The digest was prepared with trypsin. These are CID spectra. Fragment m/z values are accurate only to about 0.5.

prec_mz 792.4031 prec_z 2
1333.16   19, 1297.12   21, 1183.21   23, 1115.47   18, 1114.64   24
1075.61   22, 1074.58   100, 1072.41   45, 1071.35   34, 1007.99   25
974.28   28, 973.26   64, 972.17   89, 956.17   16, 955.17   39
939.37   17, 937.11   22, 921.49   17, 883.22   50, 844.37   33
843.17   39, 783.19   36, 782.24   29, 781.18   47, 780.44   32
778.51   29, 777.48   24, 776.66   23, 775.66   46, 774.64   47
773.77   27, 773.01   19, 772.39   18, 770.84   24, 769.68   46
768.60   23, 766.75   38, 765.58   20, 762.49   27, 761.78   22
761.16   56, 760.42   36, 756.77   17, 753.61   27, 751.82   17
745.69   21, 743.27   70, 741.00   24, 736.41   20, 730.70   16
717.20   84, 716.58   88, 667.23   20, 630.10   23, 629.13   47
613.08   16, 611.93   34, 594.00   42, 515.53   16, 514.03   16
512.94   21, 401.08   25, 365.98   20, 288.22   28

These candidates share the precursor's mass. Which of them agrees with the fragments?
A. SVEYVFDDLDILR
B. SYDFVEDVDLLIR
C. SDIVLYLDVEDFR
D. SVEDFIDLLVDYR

B

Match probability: 0.99
Identified fragments: y8+ = 972.17, y8+ 13C = 973.26, y5+ = 629.13, b5-H2O+ = 594.00, y7+ = 843.17, b8+ = 955.17, parent-H2O++ = 783.19, b5+ = 611.93, y9+ = 1071.35, y3+ = 401.08, b6+ = 741.00, y5+ 13C = 630.10, b10+ = 1183.21, b8-H2O+ = 937.11, b4+ = 512.94, y11++ = 667.23, b3+ = 365.98, b8+ 13C = 956.17, b5+ 13C = 613.08